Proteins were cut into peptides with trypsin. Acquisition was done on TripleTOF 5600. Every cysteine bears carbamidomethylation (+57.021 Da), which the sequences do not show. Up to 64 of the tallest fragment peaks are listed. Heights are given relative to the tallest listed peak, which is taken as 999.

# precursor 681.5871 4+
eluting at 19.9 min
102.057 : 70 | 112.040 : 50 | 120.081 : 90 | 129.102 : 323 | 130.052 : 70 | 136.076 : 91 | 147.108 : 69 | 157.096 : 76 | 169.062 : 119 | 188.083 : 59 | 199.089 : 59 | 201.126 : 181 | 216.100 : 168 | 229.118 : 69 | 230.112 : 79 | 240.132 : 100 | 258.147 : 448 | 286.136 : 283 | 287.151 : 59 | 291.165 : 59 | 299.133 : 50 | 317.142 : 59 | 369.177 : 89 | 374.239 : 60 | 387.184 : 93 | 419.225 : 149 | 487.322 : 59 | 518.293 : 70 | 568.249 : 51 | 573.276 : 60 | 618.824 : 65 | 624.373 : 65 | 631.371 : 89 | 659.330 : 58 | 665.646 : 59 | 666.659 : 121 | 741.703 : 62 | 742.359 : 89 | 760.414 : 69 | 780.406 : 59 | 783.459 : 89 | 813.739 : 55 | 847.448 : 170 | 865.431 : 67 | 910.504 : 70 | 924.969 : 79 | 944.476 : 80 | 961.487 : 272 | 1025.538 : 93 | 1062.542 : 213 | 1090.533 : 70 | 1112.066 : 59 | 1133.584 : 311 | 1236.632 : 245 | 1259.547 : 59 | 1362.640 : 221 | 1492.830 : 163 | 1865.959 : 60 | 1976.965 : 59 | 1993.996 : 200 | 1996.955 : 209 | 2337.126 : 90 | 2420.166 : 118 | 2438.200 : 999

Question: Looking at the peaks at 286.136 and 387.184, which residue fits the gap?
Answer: The spacing comes out at 101.048. That corresponds to threonine (T), residue mass 101.048.

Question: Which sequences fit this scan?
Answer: [Acetyl]-SGVTNTQQEEDKKPNDQSAHINLK [confident, 99%]

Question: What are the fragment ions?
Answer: y3 at 374.239, y4 at 487.322, y5 at 624.373, y8 at 910.504, y9 at 1025.538, y11 at 1236.632, y11^2 at 618.824, y13 at 1492.830, y16 at 1865.959, y17 at 1993.996, y19^2 at 1112.066, y19^3 at 741.703, y20 at 2337.126, y21 at 2438.200, y23^3 at 865.431, b1 at 130.052, b3 at 286.136, b4 at 387.184, y1-H2O at 129.102, y16-NH3^2 at 924.969, y17-NH3 at 1976.965, y21-H2O at 2420.166, b2-H2O at 169.062, b4-H2O at 369.177, a1 at 102.057, a3 at 258.147, int. GV at 157.096, int. TN at 216.100, int. TQ at 230.112

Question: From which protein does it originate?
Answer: Small ubiquitin-related modifier (E5676_scaffold552G00760, A0A5A7UHK7), residues 2 to 25.